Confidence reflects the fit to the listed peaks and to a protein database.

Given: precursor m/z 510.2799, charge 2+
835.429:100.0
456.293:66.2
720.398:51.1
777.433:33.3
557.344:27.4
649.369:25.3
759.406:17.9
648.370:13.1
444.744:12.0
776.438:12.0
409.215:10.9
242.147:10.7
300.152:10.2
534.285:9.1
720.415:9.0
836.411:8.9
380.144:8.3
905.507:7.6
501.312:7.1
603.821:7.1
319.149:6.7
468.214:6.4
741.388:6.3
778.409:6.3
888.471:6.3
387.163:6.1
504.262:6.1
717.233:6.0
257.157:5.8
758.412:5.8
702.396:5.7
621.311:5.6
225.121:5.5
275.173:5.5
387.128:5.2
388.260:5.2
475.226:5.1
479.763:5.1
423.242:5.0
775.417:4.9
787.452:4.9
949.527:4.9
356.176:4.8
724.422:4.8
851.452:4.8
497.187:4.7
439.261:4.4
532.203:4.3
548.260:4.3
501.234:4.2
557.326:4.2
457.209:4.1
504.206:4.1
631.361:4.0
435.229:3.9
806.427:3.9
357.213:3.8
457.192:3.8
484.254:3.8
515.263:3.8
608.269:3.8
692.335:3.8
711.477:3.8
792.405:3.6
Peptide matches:
- ALDYTPAIR, probability 98%
Elemental formula: C46H74N12O14 | Error: +0.5 ppm | Matched intensity: 43% | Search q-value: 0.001 | From protein: ATP-dependent DNA helicase (CCNA_00694, A0A0H3C6D8) | Taxon: Caulobacter vibrioides | Neutral mass: 1018.545 Da
Ions assigned:
y4 456.293
y5 557.344
y6 720.398
y7 835.429
b3 300.152
y4-NH3 439.261
y6-H2O 702.396
y7-H2O 2+ 409.215
internal DYT 380.144

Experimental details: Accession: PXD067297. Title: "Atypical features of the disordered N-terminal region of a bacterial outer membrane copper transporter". This one is from Caulobacter vibrioides NA1000. Sample details: strain: NA1000; medium: PYE. enzyme=trypsin. Acquisition instrument: timsTOF Pro.